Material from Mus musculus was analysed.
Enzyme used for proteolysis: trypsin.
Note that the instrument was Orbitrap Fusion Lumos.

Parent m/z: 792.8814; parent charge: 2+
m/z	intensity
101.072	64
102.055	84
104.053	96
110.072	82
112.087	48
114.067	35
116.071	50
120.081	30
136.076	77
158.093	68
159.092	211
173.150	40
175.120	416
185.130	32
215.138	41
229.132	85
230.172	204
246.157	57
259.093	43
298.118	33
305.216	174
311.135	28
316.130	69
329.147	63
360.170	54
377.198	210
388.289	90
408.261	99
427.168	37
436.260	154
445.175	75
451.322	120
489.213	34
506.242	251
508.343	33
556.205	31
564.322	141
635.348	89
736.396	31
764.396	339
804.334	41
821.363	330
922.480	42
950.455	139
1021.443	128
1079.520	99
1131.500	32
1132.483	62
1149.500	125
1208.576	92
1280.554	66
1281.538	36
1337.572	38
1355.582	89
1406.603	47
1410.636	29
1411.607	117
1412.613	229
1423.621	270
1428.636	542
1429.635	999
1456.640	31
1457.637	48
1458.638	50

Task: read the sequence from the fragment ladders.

The precursor appears at m/z 792.8814 with charge 2+; its neutral mass is 1583.748 Da.

y series (read from the C-terminus; start 19.018, water plus a proton):
y1 175.120: +156.102 = R
y2 246.157: +71.037 = A
y3 377.198: +131.041 = M
y4 506.242: +129.044 = E
y6 821.363: +315.121 = tentatively E + W, order unknown
y8 1021.443: +200.080 = tentatively A + E, order unknown
y9 1149.500: +128.057 = Q
What remains between the final y ion and the whole peptide (MH+)? 435.26 = M with the terminal +304.21

In the b series, reading runs from the N-terminus and begins at a proton (1.007):
b1 436.260: +435.253 = M with the terminal +304.21
b2 564.322: +128.062 = Q
b3 635.348: +71.026 = A
b4 764.396: +129.048 = E
b6 1079.520: +315.124 = tentatively E + W, order unknown
b7 1208.576: +129.056 = E
b9 1410.636: +202.060 = tentatively A + M, or D + S, order unknown
Taking water and the last b ion from MH+ leaves 156.11 = R

Partial sequence: (+304.21)-MQAE[gap 315.124]EMAR.

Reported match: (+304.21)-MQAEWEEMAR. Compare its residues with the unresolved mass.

The gap of 315.124 is WE, calculated 315.122.
Calculated mass 1583.740 Da; observed 1583.748 Da.

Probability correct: 99%
Assignments:
175.120: y1 +R
246.157: y2 +A
377.198: y3 +M
506.242: y4 +E
821.363: y6 +WE
1021.443: y8 +AE
1149.500: y9 +Q
436.260: b1 +(+304.21)-M
564.322: b2 +Q
635.348: b3 +A
764.396: b4 +E
1079.520: b6 +WE
1208.576: b7 +E
1410.636: b9 +MA
158.093: y1-NH3
229.132: y2-NH3
360.170: y3-NH3
489.213: y4-NH3
804.334: y6-NH3
1131.500: y9-H2O
1132.483: y9-NH3
408.261: a1
259.093: int(EE)
298.118: int(EW-H2O)
311.135: int(QAE-H2O)
316.130: int(EW)
329.147: int(QAE)
445.175: int(EWE)
101.072: immonium Q
102.055: immonium E
104.053: immonium M
112.087: immonium R-NH3
159.092: immonium W
305.216: tag ion